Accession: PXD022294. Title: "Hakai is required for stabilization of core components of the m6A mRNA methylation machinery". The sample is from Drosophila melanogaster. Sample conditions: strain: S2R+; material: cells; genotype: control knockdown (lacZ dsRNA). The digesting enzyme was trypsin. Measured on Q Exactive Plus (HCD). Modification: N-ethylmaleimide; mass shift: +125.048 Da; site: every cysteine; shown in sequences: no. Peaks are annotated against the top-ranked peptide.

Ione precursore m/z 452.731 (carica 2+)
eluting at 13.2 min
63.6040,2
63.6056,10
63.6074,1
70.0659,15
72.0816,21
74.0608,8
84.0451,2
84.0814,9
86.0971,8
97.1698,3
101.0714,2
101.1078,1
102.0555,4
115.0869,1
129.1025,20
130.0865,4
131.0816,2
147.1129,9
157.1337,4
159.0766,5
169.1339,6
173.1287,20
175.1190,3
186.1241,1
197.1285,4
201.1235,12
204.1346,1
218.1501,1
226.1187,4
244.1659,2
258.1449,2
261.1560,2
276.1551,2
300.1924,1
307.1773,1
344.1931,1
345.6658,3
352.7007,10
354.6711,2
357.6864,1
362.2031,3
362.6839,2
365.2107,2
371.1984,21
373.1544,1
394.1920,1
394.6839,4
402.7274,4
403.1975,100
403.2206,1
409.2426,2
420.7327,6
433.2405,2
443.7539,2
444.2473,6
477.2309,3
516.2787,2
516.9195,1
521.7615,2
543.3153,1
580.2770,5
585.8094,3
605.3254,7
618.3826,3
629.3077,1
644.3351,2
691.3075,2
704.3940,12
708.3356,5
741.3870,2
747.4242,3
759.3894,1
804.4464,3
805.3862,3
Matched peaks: y1 = 147.1129, y2 = 204.1346, y3 = 261.1560, y4 = 362.2031, y5 = 433.2405, y6 = 580.2770, y7 = 708.3356, y7²⁺ = 354.6711, y8 = 805.3862, y8²⁺ = 403.1975, b2 = 197.1285, y1-H2O = 129.1025, y1-NH3 = 130.0865, y2-H2O = 186.1241, y4-H2O = 344.1931, y6-CH4SO = 516.2787, y7-CH4SO = 644.3351, y7-NH3 = 691.3075, y7-H2O²⁺ = 345.6658, y8-CH4SO = 741.3870, y8-CH4SO²⁺ = 371.1984, y8-H2O²⁺ = 394.1920, y8-NH3²⁺ = 394.6839, b3-H2O = 307.1773, a2 = 169.1339, precursor-CH4SO²⁺ = 420.7327, int TG-CO = 131.0816, int TG = 159.0766, int PQ = 226.1187, int PQM[Oxidation] = 373.1544, immonium P = 70.0659, immonium V = 72.0816, immonium T = 74.0608, immonium Q-NH3 = 84.0451, immonium K-NH3 = 84.0814, immonium Q = 101.0714, immonium K = 101.1078
What it could be:
#1 VPQM[Oxidation]ATGGK (almost certain, 99%)
Modified residues: oxidation on M4
Monoisotopic mass: 903.4484 Da
Matched intensity: 66%
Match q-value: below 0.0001
Residues the ladder does not order: none
Probable co-eluting peptide: SLVKDQSK/2 at m/z 452.76, with b2 = 201.1235, b3 = 300.1924, y4 = 477.2309, b5 = 543.3153, y5 = 605.3254, y6 = 704.3940